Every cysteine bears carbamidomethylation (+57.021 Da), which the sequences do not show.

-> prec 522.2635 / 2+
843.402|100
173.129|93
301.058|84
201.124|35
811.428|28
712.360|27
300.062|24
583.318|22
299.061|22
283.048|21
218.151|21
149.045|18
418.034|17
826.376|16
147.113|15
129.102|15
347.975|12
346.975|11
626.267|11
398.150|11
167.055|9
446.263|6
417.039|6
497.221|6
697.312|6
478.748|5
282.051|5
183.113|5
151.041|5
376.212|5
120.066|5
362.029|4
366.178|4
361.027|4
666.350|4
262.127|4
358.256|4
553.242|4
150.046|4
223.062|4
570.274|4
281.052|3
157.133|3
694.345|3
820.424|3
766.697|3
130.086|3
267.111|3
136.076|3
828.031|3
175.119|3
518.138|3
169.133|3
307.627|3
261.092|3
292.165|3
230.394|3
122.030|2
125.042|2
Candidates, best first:
* SLMEHVEAK 99%
Modifications: none
Monoisotopic mass: 1042.5117 Da
Error: +0.7 ppm
Bond coverage: 7 of 8
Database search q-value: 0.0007
Protein match: Uncharacterized protein LOC113494256 (LOC113494256, A0A7E5VJD6)
Observed mass: 1042.512 Da
Assignments: 129.102 (y1-H2O) | 130.086 (y1-NH3) | 147.113 (y1) | 173.129 (a2) | 183.113 (b2-H2O) | 201.124 (b2) | 218.151 (y2) | 261.092 (internal-ME) | 267.111 (internal-EH) | 292.165 (y5++) | 366.178 (internal-EHV) | 398.150 (internal-MEH) | 446.263 (y4) | 478.748 (y8++) | 497.221 (internal-MEHV) | 583.318 (y5) | 694.345 (y6-H2O) | 712.360 (y6) | 826.376 (b7) | 843.402 (y7)

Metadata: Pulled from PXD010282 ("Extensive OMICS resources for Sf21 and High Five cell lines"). Species listed for the study: Spodoptera frugiperda and Trichoplusia ni. The sample: strain: High Five; material: cells; extract: tryptic peptides, high pH reversed-phase prefractionated; method: MaxQuant Andromeda peak list, HCD FTMS. For digestion, trypsin was used. Multiply charged fragments may be listed at their singly charged m/z, since the data were charge-deconvoluted.